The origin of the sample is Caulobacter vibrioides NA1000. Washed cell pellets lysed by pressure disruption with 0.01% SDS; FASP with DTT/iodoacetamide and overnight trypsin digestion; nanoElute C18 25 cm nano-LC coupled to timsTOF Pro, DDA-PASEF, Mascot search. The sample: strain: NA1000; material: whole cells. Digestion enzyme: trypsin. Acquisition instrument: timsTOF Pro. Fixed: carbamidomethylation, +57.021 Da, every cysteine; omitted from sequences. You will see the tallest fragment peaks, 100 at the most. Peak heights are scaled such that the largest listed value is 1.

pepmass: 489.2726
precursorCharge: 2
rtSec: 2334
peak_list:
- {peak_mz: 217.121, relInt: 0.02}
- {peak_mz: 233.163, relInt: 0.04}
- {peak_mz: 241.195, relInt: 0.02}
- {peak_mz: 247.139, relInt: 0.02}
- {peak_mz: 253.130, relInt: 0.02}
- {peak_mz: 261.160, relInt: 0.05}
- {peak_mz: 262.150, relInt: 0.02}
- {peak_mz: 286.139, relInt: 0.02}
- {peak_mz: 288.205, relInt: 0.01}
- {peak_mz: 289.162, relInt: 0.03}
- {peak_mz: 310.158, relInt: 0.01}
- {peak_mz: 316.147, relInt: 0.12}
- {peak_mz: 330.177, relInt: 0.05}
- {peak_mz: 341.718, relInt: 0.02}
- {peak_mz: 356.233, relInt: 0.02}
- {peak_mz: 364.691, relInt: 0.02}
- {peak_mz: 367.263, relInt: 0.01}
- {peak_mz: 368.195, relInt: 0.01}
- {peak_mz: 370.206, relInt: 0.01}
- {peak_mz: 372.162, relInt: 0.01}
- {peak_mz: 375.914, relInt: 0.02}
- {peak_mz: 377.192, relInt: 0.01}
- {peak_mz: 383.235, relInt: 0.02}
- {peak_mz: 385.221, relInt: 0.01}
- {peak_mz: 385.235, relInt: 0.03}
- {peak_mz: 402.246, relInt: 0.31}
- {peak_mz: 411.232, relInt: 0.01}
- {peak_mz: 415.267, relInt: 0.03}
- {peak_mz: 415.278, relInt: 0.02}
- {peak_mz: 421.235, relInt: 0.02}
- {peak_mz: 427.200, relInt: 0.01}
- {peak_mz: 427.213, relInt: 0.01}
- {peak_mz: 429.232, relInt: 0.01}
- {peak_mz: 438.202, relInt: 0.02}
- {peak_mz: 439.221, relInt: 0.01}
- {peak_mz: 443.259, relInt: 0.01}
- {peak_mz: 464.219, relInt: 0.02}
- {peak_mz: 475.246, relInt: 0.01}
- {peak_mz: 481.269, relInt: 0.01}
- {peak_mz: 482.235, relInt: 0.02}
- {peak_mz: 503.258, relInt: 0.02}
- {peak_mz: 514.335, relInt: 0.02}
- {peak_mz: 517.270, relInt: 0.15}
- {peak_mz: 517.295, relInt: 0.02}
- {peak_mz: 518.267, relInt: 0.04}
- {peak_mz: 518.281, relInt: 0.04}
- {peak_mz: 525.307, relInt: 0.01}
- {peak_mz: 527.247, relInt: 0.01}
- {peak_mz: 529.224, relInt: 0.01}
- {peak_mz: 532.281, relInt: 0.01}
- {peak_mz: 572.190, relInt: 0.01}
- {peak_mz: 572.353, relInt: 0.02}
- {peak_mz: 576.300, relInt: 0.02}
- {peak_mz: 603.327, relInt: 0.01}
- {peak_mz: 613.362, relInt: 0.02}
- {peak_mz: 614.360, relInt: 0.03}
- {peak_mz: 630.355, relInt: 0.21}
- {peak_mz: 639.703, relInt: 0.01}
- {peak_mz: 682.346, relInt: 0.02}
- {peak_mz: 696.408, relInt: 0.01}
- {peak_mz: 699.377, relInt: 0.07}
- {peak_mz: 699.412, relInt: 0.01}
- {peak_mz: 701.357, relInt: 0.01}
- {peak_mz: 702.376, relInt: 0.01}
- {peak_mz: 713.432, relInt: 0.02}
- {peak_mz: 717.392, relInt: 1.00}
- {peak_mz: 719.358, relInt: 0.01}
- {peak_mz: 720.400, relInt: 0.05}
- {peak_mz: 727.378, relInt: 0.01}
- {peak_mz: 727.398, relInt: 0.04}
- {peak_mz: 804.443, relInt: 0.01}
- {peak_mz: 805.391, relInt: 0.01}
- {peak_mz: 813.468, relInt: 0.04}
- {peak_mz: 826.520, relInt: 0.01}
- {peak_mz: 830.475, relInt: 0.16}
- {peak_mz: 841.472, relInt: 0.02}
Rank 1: FLSLDLGGR (0.99)
Precursor error: -3.6 ppm | Explained intensity: 64% | Cleavages seen: 6 of 8 | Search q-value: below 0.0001 | Source protein: Type IV secretion system protein virB4 (CCNA_02501, A0A0H3CAP0) | Position in protein: 5-13 | Protein's organism: Caulobacter vibrioides | Residues whose order the peaks leave open: G7-R9
Annotated peaks:
ion	m/z
a2	233.163
b2	261.160
int DLG	286.139
y3	289.162
b3-18	330.177
y4-17	385.221
y4	402.246
int LSLD	429.232
b4-18	443.259
y5	517.270
b5	576.300
y6	630.355
y7-18	699.377
y7	717.392
y8	830.475